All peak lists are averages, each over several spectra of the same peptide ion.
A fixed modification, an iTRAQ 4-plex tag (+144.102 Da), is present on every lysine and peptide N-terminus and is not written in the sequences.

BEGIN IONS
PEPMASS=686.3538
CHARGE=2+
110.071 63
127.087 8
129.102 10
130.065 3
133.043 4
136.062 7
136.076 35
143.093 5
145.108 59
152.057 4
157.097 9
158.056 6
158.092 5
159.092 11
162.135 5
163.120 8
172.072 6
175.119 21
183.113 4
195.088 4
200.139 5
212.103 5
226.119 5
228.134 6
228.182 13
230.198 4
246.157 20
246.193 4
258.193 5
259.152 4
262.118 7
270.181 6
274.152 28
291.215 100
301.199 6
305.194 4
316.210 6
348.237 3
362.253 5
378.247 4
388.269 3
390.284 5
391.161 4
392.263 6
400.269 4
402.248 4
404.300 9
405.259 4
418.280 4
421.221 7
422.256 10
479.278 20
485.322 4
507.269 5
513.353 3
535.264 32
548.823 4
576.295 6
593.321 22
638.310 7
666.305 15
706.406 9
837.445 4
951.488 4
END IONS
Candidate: EFNMINGMK (0.99)
Explained intensity: 49% | Residues whose order the peaks leave open: none
Labelled peaks: y1 (291.215); cleaved tag (145.108); b3 (535.264); b1 (274.152); y4 (593.321); a1 (246.157); y3 (479.278); b4 (666.305); y2 (422.256); y5 (706.406); b2 (421.221); a4 (638.310); y4-NH3 (576.295); a3 (507.269); y6 (837.445); y7 (951.488)

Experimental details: The sample analysed here came from Plasmodium falciparum. Note that fragmentation was by HCD.